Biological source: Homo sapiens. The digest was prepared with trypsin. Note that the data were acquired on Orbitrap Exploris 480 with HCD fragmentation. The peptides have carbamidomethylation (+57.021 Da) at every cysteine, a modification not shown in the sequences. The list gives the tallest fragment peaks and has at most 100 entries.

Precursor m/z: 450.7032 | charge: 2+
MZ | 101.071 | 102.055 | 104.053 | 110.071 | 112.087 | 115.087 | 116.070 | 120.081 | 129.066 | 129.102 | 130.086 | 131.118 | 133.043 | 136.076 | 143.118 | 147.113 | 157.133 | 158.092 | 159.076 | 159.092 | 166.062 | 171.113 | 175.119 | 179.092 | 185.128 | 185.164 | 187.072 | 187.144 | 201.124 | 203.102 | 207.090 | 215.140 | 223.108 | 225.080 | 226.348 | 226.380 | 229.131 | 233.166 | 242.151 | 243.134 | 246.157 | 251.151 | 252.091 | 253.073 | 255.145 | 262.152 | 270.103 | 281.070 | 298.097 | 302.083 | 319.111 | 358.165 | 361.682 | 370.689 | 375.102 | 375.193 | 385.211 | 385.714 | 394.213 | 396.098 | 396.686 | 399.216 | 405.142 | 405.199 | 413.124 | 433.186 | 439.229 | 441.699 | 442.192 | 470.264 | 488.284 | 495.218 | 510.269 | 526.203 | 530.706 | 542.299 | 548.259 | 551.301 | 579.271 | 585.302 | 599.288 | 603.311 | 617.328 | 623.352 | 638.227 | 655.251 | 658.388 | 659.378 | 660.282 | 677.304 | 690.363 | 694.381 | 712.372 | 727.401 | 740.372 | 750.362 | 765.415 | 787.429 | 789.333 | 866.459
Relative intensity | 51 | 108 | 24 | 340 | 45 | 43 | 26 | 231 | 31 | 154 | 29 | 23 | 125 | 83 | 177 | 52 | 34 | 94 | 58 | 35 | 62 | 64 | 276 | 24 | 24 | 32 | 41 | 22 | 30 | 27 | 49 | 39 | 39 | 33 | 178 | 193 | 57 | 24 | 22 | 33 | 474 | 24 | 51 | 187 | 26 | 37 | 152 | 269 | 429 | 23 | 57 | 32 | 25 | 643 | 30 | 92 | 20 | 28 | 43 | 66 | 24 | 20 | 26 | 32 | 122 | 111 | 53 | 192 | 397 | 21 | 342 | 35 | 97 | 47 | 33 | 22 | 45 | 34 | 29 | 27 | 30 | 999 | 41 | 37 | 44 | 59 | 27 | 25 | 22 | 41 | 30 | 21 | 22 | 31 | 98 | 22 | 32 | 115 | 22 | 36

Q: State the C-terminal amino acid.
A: That is arginine (R).

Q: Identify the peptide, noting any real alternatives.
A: CHDLEAR
Estimated confidence: almost certain, 99%

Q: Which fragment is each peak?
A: 102.055 imm E, 110.071 imm H, 112.087 imm R-NH3, 133.043 a1, 158.092 y1-NH3, 175.119 y1, 215.140 int LE-CO, 229.131 y2-NH3, 243.134 int LE, 246.157 y2, 270.103 a2, 298.097 b2, 361.682 y6-H2O(2+), 370.689 y6(2+), 413.124 b3, 441.699 precursor-H2O(2+), 442.192 precursor-NH3(2+), 488.284 y4, 495.218 int HDLE, 526.203 b4, 585.302 y5-H2O, 603.311 y5, 655.251 b5, 740.372 y6

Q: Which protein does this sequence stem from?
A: Myosin-9 (MYH9, P35579), residues 917 to 923.

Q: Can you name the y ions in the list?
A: y1, y2, y4, y5 and y6.